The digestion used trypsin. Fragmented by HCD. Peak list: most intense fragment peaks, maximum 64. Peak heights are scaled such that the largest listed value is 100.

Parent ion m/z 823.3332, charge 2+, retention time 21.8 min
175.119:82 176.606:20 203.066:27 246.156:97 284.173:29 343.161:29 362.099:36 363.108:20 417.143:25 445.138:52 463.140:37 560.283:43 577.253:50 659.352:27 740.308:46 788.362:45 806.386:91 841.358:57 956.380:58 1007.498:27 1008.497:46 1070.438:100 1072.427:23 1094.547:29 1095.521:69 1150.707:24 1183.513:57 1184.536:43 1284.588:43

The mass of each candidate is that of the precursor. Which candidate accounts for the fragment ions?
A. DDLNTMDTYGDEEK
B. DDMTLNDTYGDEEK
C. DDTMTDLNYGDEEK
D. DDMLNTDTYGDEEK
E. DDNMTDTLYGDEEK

Candidate B, DDMTLNDTYGDEEK. The matched b and y ions number 4 for A, 7 for B, 3 for C, 5 for D and 2 for E.

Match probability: 99%
Marked peaks:
  1070.44 y9
  956.38 y8
  841.36 y7
  1183.51 y10
  445.14 b4-H2O
  577.25 y5
  740.31 y6
  362.10 b3
  343.16 int. LND
  203.07 a2